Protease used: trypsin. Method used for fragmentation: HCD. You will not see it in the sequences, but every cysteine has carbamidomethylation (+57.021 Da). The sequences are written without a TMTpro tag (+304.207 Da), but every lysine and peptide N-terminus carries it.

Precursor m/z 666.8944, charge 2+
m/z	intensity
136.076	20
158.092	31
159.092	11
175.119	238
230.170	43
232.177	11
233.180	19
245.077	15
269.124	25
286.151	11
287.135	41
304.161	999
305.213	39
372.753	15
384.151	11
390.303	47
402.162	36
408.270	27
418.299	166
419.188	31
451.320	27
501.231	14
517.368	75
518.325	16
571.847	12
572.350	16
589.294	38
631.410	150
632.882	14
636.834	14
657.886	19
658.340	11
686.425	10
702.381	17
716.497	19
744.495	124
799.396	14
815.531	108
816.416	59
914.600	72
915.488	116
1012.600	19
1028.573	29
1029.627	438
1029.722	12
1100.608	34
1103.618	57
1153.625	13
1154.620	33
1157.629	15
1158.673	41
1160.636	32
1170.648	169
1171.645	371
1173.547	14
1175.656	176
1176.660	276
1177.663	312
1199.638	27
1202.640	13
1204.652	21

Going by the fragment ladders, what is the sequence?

The uncharged mass of the precursor at m/z 666.8944 (2+) is 1331.774 Da.

y series read C-terminus first; origin at water plus a proton (19.018):
y1 175.119: +156.101 = R
y2 304.161: +129.042 = E
y3 419.188: +115.027 = D
y5 589.294: +170.106 = a gap that may be A + V, or G + L/I (this step gives no order)
y6 702.381: +113.087 = L/I
y7 816.416: +114.035 = N
y8 915.488: +99.072 = V
Between the last y ion and the whole peptide (MH+): 417.29 = L/I with the terminal +304.21

Stepping through the b ions from the N-terminus, beginning from a proton (1.007):
b1 418.299: +417.292 = L/I with the terminal +304.21
b2 517.368: +99.069 = V
b3 631.410: +114.042 = N
b4 744.495: +113.085 = L/I
b5 815.531: +71.036 = A
b6 914.600: +99.069 = V
b7 1029.627: +115.027 = D
b8 1158.673: +129.046 = E
From the last b ion to the whole peptide (MH+, less water): 156.10 = R

The match is the peptide LVNIAVDER. Its calculated mass is 1331.773 Da. The mass differences alone cannot distinguish L from I.

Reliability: 99%
Fragment assignments: 175.119 [y1 +R] | 304.161 [y2 +E] | 419.188 [y3 +D] | 589.294 [y5 +AV] | 702.381 [y6 +I] | 816.416 [y7 +N] | 915.488 [y8 +V] | 418.299 [b1 +L] | 517.368 [b2 +V] | 631.410 [b3 +N] | 744.495 [b4 +I] | 815.531 [b5 +A] | 914.600 [b6 +V] | 1029.627 [b7 +D] | 1158.673 [b8 +E] | 158.092 [y1-NH3] | 286.151 [y2-H2O] | 287.135 [y2-NH3] | 402.162 [y3-NH3] | 501.231 [y4-NH3] | 799.396 [y7-NH3] | 1012.600 [b7-NH3] | 390.303 [a1] | 716.497 [a4] | 657.886 [parent-H2O++] | 245.077 [internal DE] | 305.213 [intact tag]